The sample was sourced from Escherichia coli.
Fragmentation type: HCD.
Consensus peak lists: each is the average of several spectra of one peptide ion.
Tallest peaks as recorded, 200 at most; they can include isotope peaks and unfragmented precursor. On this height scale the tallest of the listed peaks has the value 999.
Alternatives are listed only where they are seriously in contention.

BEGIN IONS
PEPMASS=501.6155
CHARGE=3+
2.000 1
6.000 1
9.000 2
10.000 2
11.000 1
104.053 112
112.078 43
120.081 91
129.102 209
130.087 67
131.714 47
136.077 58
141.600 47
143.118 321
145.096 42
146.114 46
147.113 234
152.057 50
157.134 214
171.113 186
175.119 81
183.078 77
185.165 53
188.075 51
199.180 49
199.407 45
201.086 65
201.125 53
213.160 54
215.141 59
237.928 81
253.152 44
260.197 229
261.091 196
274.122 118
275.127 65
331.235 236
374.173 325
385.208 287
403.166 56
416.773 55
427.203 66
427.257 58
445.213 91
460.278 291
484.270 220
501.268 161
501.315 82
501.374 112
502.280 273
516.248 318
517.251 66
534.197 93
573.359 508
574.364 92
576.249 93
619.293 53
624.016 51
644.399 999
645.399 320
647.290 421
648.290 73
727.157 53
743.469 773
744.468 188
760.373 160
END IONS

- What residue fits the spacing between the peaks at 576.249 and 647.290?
  The gap equals 71.041 and corresponds to alanine (A), which has a residue mass of 71.037.

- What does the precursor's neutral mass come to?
  Taking the proton mass 1.00728 off the m/z and then multiplying by 3 gives 1501.825 Da.

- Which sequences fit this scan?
  MELMAAIVALEALK
Confidence: 99%

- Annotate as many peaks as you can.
  644.399 y6; 743.469 y7; 573.359 y5; 647.290 b6; 374.173 b3; 143.118 internal VA-CO; 645.399 y6 iso1; 460.278 y4; 385.208 internal ALEA; 331.235 y3; 147.113 y1; 260.197 y2; 129.102 y1-H2O; 261.091 b2; 744.468 y7 iso1; 171.113 internal VA; 760.373 b7; 274.122 internal MAA; 104.053 imm M; 576.249 b5; 574.364 y5 iso1; 445.213 internal ELMA; 183.078 internal EA-H2O; 648.290 b6 iso1; 130.087 y1-NH3; 201.086 internal EA; 427.257 internal LEAL; 213.160 internal IV; 619.293 a6; 185.165 internal IV-CO

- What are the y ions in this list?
  y1, y2, y3, y4, y5, y6 and y7.